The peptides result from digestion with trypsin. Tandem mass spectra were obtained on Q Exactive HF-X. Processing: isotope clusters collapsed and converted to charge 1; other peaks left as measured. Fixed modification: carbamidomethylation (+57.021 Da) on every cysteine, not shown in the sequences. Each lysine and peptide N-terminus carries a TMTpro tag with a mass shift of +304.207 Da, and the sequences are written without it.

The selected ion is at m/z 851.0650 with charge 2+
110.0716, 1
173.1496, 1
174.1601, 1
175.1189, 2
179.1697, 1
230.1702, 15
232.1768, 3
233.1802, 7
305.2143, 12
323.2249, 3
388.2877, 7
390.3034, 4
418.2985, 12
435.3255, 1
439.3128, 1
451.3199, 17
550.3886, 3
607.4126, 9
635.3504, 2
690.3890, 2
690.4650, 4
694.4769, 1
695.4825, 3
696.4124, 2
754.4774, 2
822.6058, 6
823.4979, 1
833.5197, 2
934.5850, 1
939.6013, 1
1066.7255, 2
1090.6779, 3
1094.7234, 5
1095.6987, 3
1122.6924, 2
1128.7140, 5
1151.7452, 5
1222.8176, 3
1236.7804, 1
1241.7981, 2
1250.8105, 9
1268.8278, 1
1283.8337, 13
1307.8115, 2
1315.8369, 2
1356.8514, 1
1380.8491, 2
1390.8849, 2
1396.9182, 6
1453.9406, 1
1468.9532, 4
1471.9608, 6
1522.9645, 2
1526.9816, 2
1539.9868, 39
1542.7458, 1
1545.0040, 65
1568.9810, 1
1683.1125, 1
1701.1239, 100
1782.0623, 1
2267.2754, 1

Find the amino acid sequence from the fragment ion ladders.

Since the precursor at m/z 851.0650 has charge 2+, its neutral mass is 1700.115 Da.

y-ion ladder, read starting at the C-terminus, from H2O plus a proton (19.018):
y1 451.3199: +432.3021 = K(+304.21)
y2 550.3886: +99.0687 = V
y3 607.4126: +57.0240 = G
y4 754.4774: +147.0648 = F
y6 1283.8337: +529.3563 = tentatively K(+304.21) + P, order unknown
Beyond the last y ion, up to the whole peptide (MH+): 417.29 = L/I with the terminal +304.21

Series: b; read from: N-terminus; start: a proton (1.007):
b1 418.2985: +417.2912 = L/I with the terminal +304.21
b? 1094.7234: +676.4249 = an open gap
b? 1151.7452: +57.0218 = G
b? 1250.8105: +99.0653 = V
End of the b ladder to MH+ - H2O: 432.30 = K(+304.21)

That gives L{529.3563}FGVK; these steps do not settle the rest. Mass does not tell L from I, so L stands for either.

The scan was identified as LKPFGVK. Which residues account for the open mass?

Gap 529.3563 -> K(tmtpro)P (529.355)
The peptide's calculated mass is 1700.117 Da.

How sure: high, 95%
Explained peaks:
451.3199: y1
550.3886: y2
607.4126: y3
754.4774: y4
1283.8337: y6
418.2985: b1
1094.7234: b4
1151.7452: b5
1250.8105: b6
390.3034: a1
822.6058: a2
1066.7255: a4
1222.8176: a6
1701.1239: p
305.2143: cleaved tag